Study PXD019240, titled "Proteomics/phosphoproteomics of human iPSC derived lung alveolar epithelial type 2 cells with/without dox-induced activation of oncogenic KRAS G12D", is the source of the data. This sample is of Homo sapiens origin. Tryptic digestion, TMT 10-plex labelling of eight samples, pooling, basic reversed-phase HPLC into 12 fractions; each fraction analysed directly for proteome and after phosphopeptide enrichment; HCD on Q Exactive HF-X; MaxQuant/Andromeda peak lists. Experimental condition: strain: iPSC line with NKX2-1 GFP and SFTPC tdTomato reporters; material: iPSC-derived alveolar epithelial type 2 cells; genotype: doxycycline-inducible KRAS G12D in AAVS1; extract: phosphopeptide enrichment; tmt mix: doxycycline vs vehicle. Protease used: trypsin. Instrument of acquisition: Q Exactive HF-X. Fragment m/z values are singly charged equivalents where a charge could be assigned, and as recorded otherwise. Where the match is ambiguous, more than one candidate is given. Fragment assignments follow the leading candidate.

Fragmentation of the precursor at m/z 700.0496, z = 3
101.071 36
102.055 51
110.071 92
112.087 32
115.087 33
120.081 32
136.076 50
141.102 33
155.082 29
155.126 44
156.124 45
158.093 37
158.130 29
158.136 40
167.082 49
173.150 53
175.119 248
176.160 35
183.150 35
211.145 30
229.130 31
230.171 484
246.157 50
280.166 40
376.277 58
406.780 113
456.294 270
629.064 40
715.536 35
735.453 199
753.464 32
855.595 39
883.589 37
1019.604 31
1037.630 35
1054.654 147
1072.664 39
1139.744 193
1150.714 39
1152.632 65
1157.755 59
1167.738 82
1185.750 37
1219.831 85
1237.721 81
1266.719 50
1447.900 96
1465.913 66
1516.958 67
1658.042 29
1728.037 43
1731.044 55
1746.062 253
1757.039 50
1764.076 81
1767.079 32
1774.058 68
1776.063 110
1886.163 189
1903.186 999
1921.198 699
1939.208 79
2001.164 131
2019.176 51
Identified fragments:
ion	m/z
y1	175.119
y2	246.157
y4	456.294
b6	1152.632
y1-NH3	158.093
y2-NH3	229.130
y7-H3PO4	735.453
y10-H3PO4	1019.604
b3-H3PO4^2+	406.780
b4-H3PO4	883.589
b6-H3PO4	1054.654
b7-H3PO4	1167.738
a2	715.536
immonium R-NH3	112.087
tag ion	230.171
Best hit: [TMT6plex]-RK[TMT6plex]S[Phospho]AGNIPLS[Phospho]PLAR, 0.99
Modifications: a TMT 6/10/11-plex tag on the N-terminus, a TMT 6/10/11-plex tag on K2, phosphorylation on S3 and phosphorylation on S10
Elemental formula: C80[13C]8H156N24[15N]2O28P2
Mass error: +0.1 ppm
Matched intensity: 29%
Bonds covered: 4 of 13
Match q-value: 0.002
Source protein: Microtubule-associated serine/threonine-protein kinase 4 (MAST4, O15021)
Residues: 1368-1381
Organism: Homo sapiens
Measured neutral mass: 2097.127 Da